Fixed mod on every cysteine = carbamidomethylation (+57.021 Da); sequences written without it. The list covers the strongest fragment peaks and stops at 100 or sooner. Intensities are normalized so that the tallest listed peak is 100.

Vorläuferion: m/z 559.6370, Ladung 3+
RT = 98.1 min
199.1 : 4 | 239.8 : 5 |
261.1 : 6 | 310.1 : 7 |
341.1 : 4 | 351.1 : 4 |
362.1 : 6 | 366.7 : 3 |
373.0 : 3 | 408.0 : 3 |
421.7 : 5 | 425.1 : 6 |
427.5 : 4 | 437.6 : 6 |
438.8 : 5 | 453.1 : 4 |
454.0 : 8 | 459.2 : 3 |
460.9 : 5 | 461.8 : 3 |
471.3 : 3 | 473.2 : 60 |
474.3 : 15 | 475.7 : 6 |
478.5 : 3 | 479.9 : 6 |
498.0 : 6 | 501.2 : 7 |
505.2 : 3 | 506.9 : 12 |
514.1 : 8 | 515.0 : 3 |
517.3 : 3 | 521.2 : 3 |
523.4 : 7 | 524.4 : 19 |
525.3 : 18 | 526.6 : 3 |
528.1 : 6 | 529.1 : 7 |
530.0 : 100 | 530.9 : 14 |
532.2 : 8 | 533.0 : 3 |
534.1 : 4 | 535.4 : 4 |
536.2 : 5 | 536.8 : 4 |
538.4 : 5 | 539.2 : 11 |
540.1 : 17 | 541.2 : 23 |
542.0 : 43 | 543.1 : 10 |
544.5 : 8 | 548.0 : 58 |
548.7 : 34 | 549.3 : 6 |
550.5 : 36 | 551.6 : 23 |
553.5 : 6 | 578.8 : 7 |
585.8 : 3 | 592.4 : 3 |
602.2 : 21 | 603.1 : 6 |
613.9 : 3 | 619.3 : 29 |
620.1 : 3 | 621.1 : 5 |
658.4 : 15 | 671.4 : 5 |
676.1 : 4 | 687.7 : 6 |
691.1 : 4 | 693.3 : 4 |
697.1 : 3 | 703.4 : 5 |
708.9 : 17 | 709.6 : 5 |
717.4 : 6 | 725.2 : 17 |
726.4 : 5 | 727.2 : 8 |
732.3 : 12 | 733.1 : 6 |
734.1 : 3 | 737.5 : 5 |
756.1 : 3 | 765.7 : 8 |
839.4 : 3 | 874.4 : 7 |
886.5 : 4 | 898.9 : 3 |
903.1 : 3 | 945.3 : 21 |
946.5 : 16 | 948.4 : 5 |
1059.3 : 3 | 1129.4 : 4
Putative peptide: VQLLSDAFALAWTNK (prob. 99%)
Modified residues: none; Chemical formula: C78H121N19O22; Precursor mass error: -2.5 ppm; Matched intensity: 44%; Bond coverage: 10 of 14; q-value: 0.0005
Marked peaks: y2 at 261.1 | b3 at 341.1 | y3 at 362.1 | b9++ at 473.2 | b10++ at 530.0 | b5 at 541.2 | y4 at 548.0 | y5-NH3 at 602.2 | y5-NH3 isotope at 603.1 | y5 at 619.3 | y5 isotope at 620.1 | b12++ at 658.4 | b13++ at 708.9 | y13++ at 725.2 | b7 at 727.2 | y6 at 732.3 | y6 isotope at 733.1 | b8 at 874.4 | b9 at 945.3 | b9 isotope at 946.5 | b11 at 1129.4

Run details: Species: Pieris rapae rapae. Sperm from ejaculatory duct separated by panning in PBS with protease inhibitor, pelleted; tryptic peptides on 50 cm PepMap C18, 240 min gradient, Orbitrap Fusion Lumos DDA positive mode, CID MS2; label-free quantification in Proteome Discoverer 2.4. Enzymatic digestion was performed using trypsin. Peptides were fragmented with CID and the spectra were recorded on Orbitrap Fusion Lumos. Low-resolution MS/MS; allow 0.5 m/z on fragment masses.